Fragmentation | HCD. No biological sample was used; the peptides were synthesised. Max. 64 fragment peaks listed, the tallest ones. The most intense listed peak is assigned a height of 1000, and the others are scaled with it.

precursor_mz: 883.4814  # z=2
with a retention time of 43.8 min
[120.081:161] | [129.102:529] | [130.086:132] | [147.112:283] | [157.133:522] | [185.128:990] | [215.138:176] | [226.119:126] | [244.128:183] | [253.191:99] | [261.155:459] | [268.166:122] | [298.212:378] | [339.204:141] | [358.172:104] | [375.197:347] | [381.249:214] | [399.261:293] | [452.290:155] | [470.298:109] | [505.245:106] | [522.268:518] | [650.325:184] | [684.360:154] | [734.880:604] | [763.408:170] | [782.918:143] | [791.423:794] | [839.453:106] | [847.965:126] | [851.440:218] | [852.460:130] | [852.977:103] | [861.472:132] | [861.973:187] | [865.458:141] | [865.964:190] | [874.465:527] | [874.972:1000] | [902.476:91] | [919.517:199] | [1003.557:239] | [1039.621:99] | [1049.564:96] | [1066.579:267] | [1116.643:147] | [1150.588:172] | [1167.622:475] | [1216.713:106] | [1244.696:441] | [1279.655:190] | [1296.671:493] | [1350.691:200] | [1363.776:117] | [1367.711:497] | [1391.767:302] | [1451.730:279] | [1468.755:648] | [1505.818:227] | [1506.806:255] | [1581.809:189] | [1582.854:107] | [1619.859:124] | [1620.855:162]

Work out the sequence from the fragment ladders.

The precursor at m/z 883.4814 with charge 2+ has a neutral mass of 1764.948 Da.

y fragments, read from the C-terminus, starting with one water and one proton (19.018):
y1 147.112: +128.094 = K
y2 261.155: +114.043 = N
y3 375.197: +114.042 = N
y4 522.268: +147.071 = F
y5 650.325: +128.057 = Q
y6 763.408: +113.083 = L/I
y7 919.517: +156.109 = R
y8 1066.579: +147.062 = F
y9 1167.622: +101.043 = T
y10 1296.671: +129.049 = E
y11 1367.711: +71.040 = A
y12 1468.755: +101.044 = T
From the final y ion to the full peptide (MH+): 297.20 = a stretch of undetermined residues

b ions read from the N-terminal end; the starting point is a proton (1.007):
b2 185.128: +184.121 = perhaps A + L/I (order unknown)
b3 298.212: +113.084 = L/I
b4 399.261: +101.049 = T
b5 470.298: +71.037 = A
b 1003.557: +533.259 = a stretch of undetermined residues
b 1116.643: +113.086 = L/I
b 1244.696: +128.053 = Q
b 1391.767: +147.071 = F
b 1505.818: +114.051 = N
b 1619.859: +114.041 = N
From the last b ion up to MH+ less water: 128.09 = K

That gives [184.121 Da]LTAETFRLQFNNK; these steps do not settle the rest. Leu and Ile weigh the same, so both are written L.

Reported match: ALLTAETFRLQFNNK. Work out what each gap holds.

184.121 = AL (calculated 184.121)
Calculated mass 1764.952 Da; observed 1764.948 Da.

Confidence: firm, 99%
Annotation:
* 120.081 = immonium F
* 129.102 = y1-H2O
* 130.086 = y1-NH3
* 147.112 = y1
* 157.133 = a2
* 185.128 = b2
* 215.138 = LT internal
* 244.128 = y2-NH3
* 261.155 = y2
* 298.212 = b3
* 358.172 = y3-NH3
* 375.197 = y3
* 381.249 = b4-H2O
* 399.261 = b4
* 452.290 = b5-H2O
* 470.298 = b5
* 505.245 = y4-NH3
* 522.268 = y4
* 650.325 = y5
* 684.360 = y11^2+
* 734.880 = y12^2+
* 763.408 = y6
* 782.918 = y13-NH3^2+
* 791.423 = y13^2+
* 839.453 = y14-NH3^2+
* 847.965 = y14^2+
* 874.972 = p-NH3^2+
* 902.476 = y7-NH3
* 919.517 = y7
* 1003.557 = b9
* 1049.564 = y8-NH3
* 1066.579 = y8
* 1116.643 = b10
* 1150.588 = y9-NH3
* 1167.622 = y9
* 1244.696 = b11
* 1279.655 = y10-NH3
* 1296.671 = y10
* 1350.691 = y11-NH3
* 1363.776 = a12
* 1367.711 = y11
* 1391.767 = b12
* 1451.730 = y12-NH3
* 1468.755 = y12
* 1505.818 = b13
* 1619.859 = b14
* 1620.855 = b14 iso1